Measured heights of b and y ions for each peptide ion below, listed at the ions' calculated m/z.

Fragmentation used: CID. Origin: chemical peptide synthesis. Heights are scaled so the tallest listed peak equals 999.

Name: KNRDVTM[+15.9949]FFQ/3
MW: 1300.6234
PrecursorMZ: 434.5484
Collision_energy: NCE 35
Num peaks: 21
122.076 1 b2++
147.076 999 y1
200.127 15 b3++
243.145 18 b2
257.640 21 b4++
294.145 262 y2
307.174 37 b5++
399.246 312 b3
431.216 1 b7++
441.213 51 y3
514.273 47 b4
530.250 58 y8++
587.271 734 y9++
613.342 27 b5
689.296 12 y5
714.389 16 b6
788.365 5 y6
861.425 8 b7
903.392 1 y7
1008.493 3 b8
1059.493 1 y8

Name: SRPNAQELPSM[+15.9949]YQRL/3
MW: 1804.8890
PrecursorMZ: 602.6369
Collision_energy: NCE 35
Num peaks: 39
228.122 4 b4++
244.140 23 b2
263.640 8 b5++
288.203 80 y2
290.166 2 y4++
327.670 24 b6++
341.193 2 b3
363.684 6 y5++
392.191 192 b7++
407.200 3 y6++
416.262 35 y3
448.733 999 b8++
455.726 871 y7++
497.259 73 b9++
512.268 148 y8++
526.273 25 b5
540.775 57 b10++
576.790 18 y9++
579.325 59 y4
614.293 54 b11++
640.819 8 y10++
654.332 39 b6
676.337 4 y11++
695.825 59 b12++
726.360 26 y5
733.359 1 y12++
759.854 247 b13++
781.885 32 y13++
783.374 234 b7
813.392 44 y6
837.904 89 b14++
896.458 376 b8
910.445 733 y7
993.511 1 b9
1023.529 24 y8
1080.543 2 b10
1152.572 10 y9
1227.579 1 b11
1390.642 1 b12

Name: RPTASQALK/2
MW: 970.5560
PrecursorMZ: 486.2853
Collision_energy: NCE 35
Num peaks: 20
147.113 82 y1
230.150 58 y4++
254.161 47 b2
257.143 13 b5++
260.197 570 y2
309.184 67 y6++
321.172 128 b6++
331.234 60 y3
355.209 869 b3
408.235 999 y8++
413.233 153 b8++
426.246 191 b4
513.278 23 b5
546.325 54 y5
617.362 69 y6
641.337 66 b6
712.374 487 b7
718.409 113 y7
815.462 49 y8
825.458 201 b8

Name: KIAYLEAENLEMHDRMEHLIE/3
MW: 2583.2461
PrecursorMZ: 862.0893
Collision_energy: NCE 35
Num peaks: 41
256.147 2 y4++
261.145 62 y2
295.189 36 b5++
313.223 51 b3
374.229 26 y3
386.189 5 y6++
395.229 1 b7++
464.239 22 y7++
476.287 85 b4
511.287 185 y4
516.772 21 b9++
573.314 28 b10++
589.371 124 b5
590.282 159 y9++
640.330 54 y5
655.803 56 y10++
703.355 76 b12++
718.413 148 b6
720.324 74 y11++
771.371 160 y6
789.451 493 b7
833.887 68 y13++
907.449 62 b15++
918.493 94 b8
927.472 272 y7
972.969 87 b16++
1032.536 47 b9
1042.499 999 y8
1054.991 115 y17++
1145.620 59 b10
1172.041 320 y19++
1179.557 129 y9
1274.663 84 b11
1310.598 56 y10
1405.703 26 b12
1439.641 25 y11
1542.762 6 b13
1552.725 5 y12
1657.789 17 b14
1666.768 2 y13
1866.847 1 y15

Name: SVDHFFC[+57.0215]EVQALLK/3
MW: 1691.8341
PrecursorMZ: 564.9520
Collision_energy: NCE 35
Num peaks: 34
187.108 31 b2
187.144 31 y3++
220.100 1 b4++
222.663 1 y4++
336.226 4 y6++
400.747 15 y7++
439.194 42 b4
444.318 279 y4
480.763 288 y8++
511.705 602 b8++
554.297 55 y9++
561.240 1 b9++
572.377 999 y5
586.262 40 b5
625.269 181 b10++
627.831 9 y10++
660.788 392 b11++
671.445 567 y6
696.361 19 y11++
717.330 483 b12++
733.330 284 b6
753.874 925 y12++
773.872 211 b13++
800.488 451 y7
803.408 19 y13++
893.361 104 b7
960.518 66 y8
1022.404 292 b8
1107.587 2 y9
1121.472 45 b9
1249.531 2 b10
1254.655 5 y10
1320.568 5 b11
1433.652 3 b12

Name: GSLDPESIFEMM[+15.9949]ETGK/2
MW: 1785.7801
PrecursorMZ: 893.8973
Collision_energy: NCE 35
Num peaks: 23
258.145 10 b3
305.182 25 y3
373.172 38 b4
470.225 21 b5
551.251 5 y9++
581.260 19 y5
599.267 35 b6
659.289 8 y11++
686.299 34 b7
707.815 301 y12++
712.300 81 y6
765.329 75 y13++
799.383 116 b8
865.387 999 y15++
946.452 64 b9
988.411 217 y8
1075.494 63 b10
1101.495 34 y9
1188.527 81 y10
1206.535 21 b11
1414.623 198 y12
1583.660 54 b14
1640.682 28 b15

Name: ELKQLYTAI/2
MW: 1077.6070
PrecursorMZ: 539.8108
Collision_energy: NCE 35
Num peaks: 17
203.139 554 y2
243.134 106 b2
304.187 737 y3
371.229 79 b3
388.221 55 b6++
438.745 144 b7++
467.250 999 y4
475.289 255 y8++
499.287 113 b4
580.334 95 y5
612.372 538 b5
708.393 180 y6
775.435 532 b6
836.488 309 y7
876.483 433 b7
947.520 400 b8
949.572 64 y8

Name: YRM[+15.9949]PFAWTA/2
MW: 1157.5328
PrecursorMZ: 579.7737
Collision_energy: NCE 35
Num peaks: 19
191.103 88 y2
320.172 22 b2
356.168 1 b5++
377.182 90 y3
391.686 7 b6++
448.219 17 y4
467.207 58 b3
484.726 140 b7++
498.242 13 y8++
535.250 999 b8++
564.260 18 b4
595.287 4 y5
692.340 42 y6
711.328 88 b5
782.365 226 b6
839.376 29 y7
968.445 332 b7
995.477 1 y8
1069.492 3 b8

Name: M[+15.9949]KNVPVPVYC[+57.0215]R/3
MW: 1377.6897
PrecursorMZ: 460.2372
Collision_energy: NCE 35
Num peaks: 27
168.078 1 y2++
175.119 8 y1
245.128 5 b4++
249.610 4 y3++
276.138 7 b2
293.655 82 b5++
299.144 1 y4++
335.150 10 y2
343.189 423 b6++
347.671 999 y5++
390.181 3 b3
391.715 39 b7++
397.205 3 y6++
441.249 77 b8++
445.731 40 y7++
489.249 9 b4
495.266 16 y8++
498.213 33 y3
522.781 5 b9++
586.302 13 b5
597.281 19 y4
602.796 15 b10++
616.334 18 y10++
685.370 356 b6
694.334 284 y5
793.403 2 y6
881.491 1 b8

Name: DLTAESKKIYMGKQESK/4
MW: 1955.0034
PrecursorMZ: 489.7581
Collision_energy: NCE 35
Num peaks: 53
147.113 2 y1
182.097 1 y3++
207.118 1 y5+++
226.126 3 y6+++
229.118 33 b2
234.145 27 y2
246.127 3 y4++
269.806 1 y7+++
310.174 2 y5++
324.160 1 y8+++
330.166 7 b3
338.685 2 y6++
361.855 4 y9+++
363.187 2 y3
373.190 1 b7++
401.203 2 b4
404.205 11 y7++
404.553 11 y10+++
427.557 5 b11+++
437.237 3 b8++
446.564 8 b12+++
447.252 9 y11+++
476.262 48 y12+++
489.262 1 b13+++
491.246 1 y4
493.779 1 b9++
519.276 13 y13+++
530.246 4 b5
542.279 11 y9++
542.956 129 y14+++
574.963 39 b15+++
575.311 39 b10++
576.638 999 y15+++
603.973 17 b16+++
606.326 8 y10++
614.333 16 y16+++
619.341 10 y5
640.831 3 b11++
669.342 10 b12++
670.374 7 y11++
676.362 5 y6
713.890 8 y12++
733.390 6 b13++
745.373 1 b7
778.411 5 y13++
797.419 4 b14++
807.403 1 y7
861.940 1 b15++
864.453 1 y15++
873.468 1 b8
970.466 1 y8
986.552 1 b9
1083.550 1 y9

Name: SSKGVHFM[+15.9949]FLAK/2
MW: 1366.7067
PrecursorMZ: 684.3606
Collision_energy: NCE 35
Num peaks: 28
218.150 81 y2
303.166 70 b3
331.234 52 y3
360.188 110 b4
372.195 18 b7++
445.713 7 b8++
455.236 66 y7++
459.256 344 b5
478.302 123 y4
519.247 76 b9++
533.281 185 y9++
575.789 77 b10++
596.315 369 b6
597.329 895 y10++
611.308 231 b11++
625.338 234 y5
640.845 163 y11++
743.383 144 b7
772.406 437 y6
890.419 82 b8
909.465 999 y7
1008.534 166 y8
1037.487 83 b9
1065.555 701 y9
1150.571 258 b10
1193.650 35 y10
1221.609 306 b11
1280.682 2 y11